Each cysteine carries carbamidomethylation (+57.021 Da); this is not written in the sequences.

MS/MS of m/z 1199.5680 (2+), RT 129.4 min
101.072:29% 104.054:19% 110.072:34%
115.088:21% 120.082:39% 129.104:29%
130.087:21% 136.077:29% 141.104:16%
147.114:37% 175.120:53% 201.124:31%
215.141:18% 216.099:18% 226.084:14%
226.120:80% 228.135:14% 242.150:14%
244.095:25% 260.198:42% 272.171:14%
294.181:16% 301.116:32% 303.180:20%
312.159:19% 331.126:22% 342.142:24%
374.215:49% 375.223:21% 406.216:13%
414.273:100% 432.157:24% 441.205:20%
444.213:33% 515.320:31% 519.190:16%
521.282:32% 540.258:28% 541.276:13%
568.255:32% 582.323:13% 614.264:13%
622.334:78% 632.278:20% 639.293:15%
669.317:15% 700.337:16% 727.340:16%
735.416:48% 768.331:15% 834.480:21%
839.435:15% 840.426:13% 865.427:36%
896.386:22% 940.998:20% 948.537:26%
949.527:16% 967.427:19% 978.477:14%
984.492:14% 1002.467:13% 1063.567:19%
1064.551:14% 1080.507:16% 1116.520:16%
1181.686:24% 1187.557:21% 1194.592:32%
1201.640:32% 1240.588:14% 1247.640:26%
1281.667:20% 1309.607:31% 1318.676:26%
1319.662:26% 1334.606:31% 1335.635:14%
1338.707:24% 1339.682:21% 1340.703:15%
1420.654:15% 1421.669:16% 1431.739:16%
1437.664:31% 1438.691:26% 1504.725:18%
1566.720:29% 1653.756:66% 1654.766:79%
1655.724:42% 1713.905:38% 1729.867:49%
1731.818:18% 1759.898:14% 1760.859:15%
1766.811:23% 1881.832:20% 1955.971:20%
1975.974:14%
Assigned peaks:
| m/z | ion |
|---|---|
| 1654.766 | y_14 13C |
| 622.334 | y_5 |
| 1653.756 | y_14 |
| 175.120 | y_1 |
| 374.215 | y_3 |
| 735.416 | y_6 |
| 120.082 | Imm-F |
| 444.213 | int(QDIS) |
| 521.282 | y_4 |
| 301.116 | int(GQD) |
| 1194.592 | y_10 |
| 1437.664 | y_12 |
| 1309.607 | y_11 |
| 201.124 | b_2 |
| 1566.720 | y_13 |
| 101.072 | Imm-Q |
| 948.537 | y_8 |
| 432.157 | int(MGQD) |
| 1766.811 | y_15 |
| 834.480 | y_7 |
| 1881.832 | y_16 |
| 303.180 | y_2 |
| 632.278 | b_6 |
| 104.054 | Imm-M |
| 1063.567 | y_9 |
| 1421.669 | y_12-NH3 13C |
| 727.340 | b_7-H2O |
| 1420.654 | y_12-NH3 |
| 614.264 | b_6-H2O |
Candidate: ISMGQDISEQDMDNVITFAQR, 90%
Modifications: none; Elemental formula: C99H160N28O37S2; Monoisotopic mass: 2397.0941 Da; Intensity explained: 36%; Backbone bonds with an ion: 17 of 20; From protein: Nucleolar protein 56 (SIK1, A0A1D8PU46); Taxon: Candida albicans; Measured neutral mass: 2397.121 Da; Order not shown by the fragments: I1-S2, M3-Q5

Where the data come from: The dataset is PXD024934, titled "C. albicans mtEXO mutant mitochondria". Taxonomy: Candida albicans. Proteins were subjected to digestion with trypsin. The instrument was LTQ Orbitrap Elite, and the fragmentation method was HCD.